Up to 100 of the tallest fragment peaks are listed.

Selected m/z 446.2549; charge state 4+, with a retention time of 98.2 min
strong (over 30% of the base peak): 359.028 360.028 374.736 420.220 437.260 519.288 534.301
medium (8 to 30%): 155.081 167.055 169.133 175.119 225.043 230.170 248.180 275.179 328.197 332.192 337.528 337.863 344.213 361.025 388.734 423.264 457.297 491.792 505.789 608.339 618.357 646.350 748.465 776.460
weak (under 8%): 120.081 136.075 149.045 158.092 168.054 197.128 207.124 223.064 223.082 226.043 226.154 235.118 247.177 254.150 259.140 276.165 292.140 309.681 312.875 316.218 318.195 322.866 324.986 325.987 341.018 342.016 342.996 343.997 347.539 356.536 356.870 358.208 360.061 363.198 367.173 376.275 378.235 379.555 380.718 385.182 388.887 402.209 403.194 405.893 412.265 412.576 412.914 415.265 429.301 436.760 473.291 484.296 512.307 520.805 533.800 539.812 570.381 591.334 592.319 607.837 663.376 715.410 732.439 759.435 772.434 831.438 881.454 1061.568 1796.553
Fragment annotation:
* 136.075 = Imm-Y
* 158.092 = y1-NH3
* 175.119 = y1
* 230.170 = whole tag
* 254.150 = internal-GPV
* 259.140 = y2-NH3
* 276.165 = y2
* 292.140 = internal-PHG
* 309.681 = y6++
* 332.192 = b3++
* 337.528 = b6+++
* 337.863 = b6+++ M+1
* 356.536 = b7+++
* 356.870 = b7+++ M+1
* 358.208 = y7++
* 363.198 = y3
* 388.734 = b4++
* 388.887 = b8+++
* 402.209 = y4-H2O
* 403.194 = y4-NH3
* 420.220 = y4
* 437.260 = b5++
* 505.789 = b6++
* 519.288 = y5
* 534.301 = b7++
* 618.357 = y6
* 646.350 = b3-NH3
* 663.376 = b3
* 715.410 = y7
* 748.465 = a4
* 759.435 = b4-NH3
* 772.434 = y8
* 776.460 = b4
Candidates, best first: {"[TMT6plex]-RYNIPHGPVVGSTR": "99%"}
Mods: a TMT 6/10/11-plex tag on the N-terminus
Formula: C76[13C]4H129N24[15N]O21
Share of listed intensity explained: 41%
Cleavages seen: 11 of 13
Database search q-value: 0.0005
Protein: Emerin (EMD, P50402)
Protein positions: 18-31
Species: Homo sapiens
Measured neutral mass: 1780.990 Da
Order taken from the database: R1-N3

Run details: The analysed material came from Homo sapiens. The digestion used trypsin. The spectra come from Q Exactive, and fragmentation was by HCD.